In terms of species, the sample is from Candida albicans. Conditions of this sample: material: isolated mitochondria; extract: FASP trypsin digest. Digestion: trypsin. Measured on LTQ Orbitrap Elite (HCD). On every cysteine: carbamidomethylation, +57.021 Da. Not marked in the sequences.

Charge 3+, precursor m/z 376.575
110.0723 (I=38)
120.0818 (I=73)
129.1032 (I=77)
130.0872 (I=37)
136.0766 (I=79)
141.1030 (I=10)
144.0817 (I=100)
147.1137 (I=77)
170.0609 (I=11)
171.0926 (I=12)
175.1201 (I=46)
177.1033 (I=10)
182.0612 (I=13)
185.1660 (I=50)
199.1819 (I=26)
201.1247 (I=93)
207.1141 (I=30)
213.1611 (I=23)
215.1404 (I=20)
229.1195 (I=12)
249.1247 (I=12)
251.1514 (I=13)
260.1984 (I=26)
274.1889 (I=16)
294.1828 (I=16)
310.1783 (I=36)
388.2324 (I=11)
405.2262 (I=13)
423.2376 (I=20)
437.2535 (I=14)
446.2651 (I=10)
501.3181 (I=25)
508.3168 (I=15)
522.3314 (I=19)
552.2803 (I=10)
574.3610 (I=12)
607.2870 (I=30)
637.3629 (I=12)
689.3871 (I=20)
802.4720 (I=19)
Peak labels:
129.1032 → y1-H2O+
130.0872 → y1-NH3+
147.1137 → y1+
199.1819 → a2+
260.1984 → y2+
446.2651 → y4+
574.3610 → y5+
689.3871 → y6+
802.4720 → y7+
Best match: ILVLDKGEIK
Confidence: 98%
Mods: none
Molecular formula: C52H94N12O15
Calculated mass: 1126.6962 Da
Bond coverage: 6 of 9
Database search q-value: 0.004
Species: Candida albicans
Stretches of unproven order: I1-V3, G7-E8